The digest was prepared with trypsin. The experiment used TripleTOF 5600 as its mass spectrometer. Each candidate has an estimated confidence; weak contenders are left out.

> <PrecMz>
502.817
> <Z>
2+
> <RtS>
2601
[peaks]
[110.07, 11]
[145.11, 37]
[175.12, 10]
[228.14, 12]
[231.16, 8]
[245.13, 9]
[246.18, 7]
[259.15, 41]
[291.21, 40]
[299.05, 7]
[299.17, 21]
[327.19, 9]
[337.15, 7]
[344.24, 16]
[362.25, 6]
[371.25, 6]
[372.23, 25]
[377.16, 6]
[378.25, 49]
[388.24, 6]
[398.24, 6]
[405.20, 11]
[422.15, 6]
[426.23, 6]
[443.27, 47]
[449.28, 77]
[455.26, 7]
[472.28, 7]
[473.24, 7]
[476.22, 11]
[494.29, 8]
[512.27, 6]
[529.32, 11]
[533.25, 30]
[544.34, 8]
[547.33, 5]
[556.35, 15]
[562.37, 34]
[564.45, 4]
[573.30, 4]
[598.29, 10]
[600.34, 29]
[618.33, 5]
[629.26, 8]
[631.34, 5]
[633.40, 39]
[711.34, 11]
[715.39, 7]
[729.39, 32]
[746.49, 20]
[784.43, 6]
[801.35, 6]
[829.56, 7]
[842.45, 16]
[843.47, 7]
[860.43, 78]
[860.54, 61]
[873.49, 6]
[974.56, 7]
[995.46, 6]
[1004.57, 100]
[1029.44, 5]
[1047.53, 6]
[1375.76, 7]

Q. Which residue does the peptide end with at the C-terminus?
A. K (lysine).

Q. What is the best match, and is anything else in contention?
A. (+144.10)-NLAIASK(+144.10)
ID confidence: 0.99

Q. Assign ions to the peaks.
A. 231.16 a1, 259.15 b1, 291.21 y1, 344.24 a2, 372.23 b2, 378.25 y2, 443.27 b3, 449.28 y3, 556.35 b4, 562.37 y4, 633.40 y5, 746.49 y6

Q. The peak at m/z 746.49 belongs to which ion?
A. That's y6 at m/z 746.49, in other words the last 6 residues (LAIASK), charge 1+.

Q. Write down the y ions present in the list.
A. y1, y2, y3, y4, y5 and y6.